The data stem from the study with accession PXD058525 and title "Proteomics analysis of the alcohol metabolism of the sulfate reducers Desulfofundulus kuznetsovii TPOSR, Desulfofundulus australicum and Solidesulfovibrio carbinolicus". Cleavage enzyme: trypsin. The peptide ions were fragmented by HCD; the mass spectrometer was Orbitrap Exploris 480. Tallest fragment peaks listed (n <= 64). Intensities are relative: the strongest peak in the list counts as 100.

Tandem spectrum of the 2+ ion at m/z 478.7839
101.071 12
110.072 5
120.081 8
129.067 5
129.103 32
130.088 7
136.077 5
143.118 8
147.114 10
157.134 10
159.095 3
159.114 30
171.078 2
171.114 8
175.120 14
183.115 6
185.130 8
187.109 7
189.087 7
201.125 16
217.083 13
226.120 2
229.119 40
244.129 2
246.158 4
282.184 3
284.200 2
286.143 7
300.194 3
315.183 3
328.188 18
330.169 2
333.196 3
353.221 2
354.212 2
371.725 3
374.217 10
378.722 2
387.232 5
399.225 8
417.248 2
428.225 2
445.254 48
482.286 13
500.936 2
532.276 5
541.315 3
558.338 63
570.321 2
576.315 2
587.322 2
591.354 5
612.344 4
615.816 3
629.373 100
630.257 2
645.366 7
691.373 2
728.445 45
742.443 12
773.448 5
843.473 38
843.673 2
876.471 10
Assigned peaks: 175.12 = y1 +R, 246.16 = y2 +A, 374.22 = y3 +Q, 445.25 = y4 +A, 558.34 = y5 +L, 629.37 = y6 +A, 728.45 = y7 +V, 843.47 = y8 +D, 229.12 = b2 +LD, 328.19 = b3 +V, 399.23 = b4 +A, 428.23 = y4-NH3, 541.32 = y5-NH3, 612.34 = y6-NH3, 201.13 = a2, 300.19 = a3, 143.12 = internal VA-CO, 157.13 = internal AL-CO, 171.11 = internal VA, 185.13 = internal AL, 284.20 = internal VAL, 286.14 = internal DVA, 101.07 = immonium Q
Call: LDVALAQAR
Conf.: 99%
Alternatives: n/a
Monoisotopic mass: 955.5451 Da | Intensity explained: 66% | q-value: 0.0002 | Protein match: Phosphoenolpyruvate--protein phosphotransferase (ptsP, A0A4V0YR48)